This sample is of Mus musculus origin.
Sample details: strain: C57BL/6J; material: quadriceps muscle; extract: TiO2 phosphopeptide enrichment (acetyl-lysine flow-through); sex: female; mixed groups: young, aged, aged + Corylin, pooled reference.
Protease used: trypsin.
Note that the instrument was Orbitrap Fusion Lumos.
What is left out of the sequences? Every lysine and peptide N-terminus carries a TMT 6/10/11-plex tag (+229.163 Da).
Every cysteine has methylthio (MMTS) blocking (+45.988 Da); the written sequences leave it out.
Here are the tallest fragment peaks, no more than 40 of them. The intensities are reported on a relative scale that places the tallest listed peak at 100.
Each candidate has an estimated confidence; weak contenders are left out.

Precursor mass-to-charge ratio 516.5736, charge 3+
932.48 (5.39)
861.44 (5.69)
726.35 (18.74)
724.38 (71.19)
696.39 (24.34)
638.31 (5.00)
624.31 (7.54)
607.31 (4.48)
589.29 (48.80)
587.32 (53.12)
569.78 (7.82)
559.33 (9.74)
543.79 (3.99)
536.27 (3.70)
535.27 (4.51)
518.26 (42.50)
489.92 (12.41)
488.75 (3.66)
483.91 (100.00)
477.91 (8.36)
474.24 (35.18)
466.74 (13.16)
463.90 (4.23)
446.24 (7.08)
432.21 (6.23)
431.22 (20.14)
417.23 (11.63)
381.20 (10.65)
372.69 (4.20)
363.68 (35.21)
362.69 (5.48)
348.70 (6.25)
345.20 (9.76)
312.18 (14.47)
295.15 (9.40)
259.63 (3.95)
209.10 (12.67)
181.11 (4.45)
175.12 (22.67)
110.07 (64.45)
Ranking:
1) DELHHAHS[+79.9663]HR [99%]
Molecular formula: C59[13C]4H96N22[15N]O21P | Calculated monoisotopic mass: 1546.6993 Da | Intensity explained: 91% | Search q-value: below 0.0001 | Organism: Mus musculus | Neutral mass: 1546.699 Da | Residues the ladder does not order: none
Ion assignments: {"175.12": "y1", "312.18": "y2", "345.20": "b1", "474.24": "b2", "587.32": "b3", "724.38": "b4", "362.69": "b4^2", "861.44": "b5", "431.22": "b5^2", "932.48": "b6", "466.74": "b6^2", "535.27": "b7^2", "295.15": "y2-17", "381.20": "y3-98", "518.26": "y4-98", "259.63": "y4-98^2", "589.29": "y5-98", "726.35": "y6-98", "363.68": "y6-98^2", "432.21": "y7-98^2", "488.75": "y8-98^2", "569.78": "b8-98^2", "638.31": "b9-98^2", "446.24": "a2", "559.33": "a3", "696.39": "a4", "483.91": "precursor-98^3", "181.11": "internal HA-28", "209.10": "internal HA", "110.07": "Imm-H"}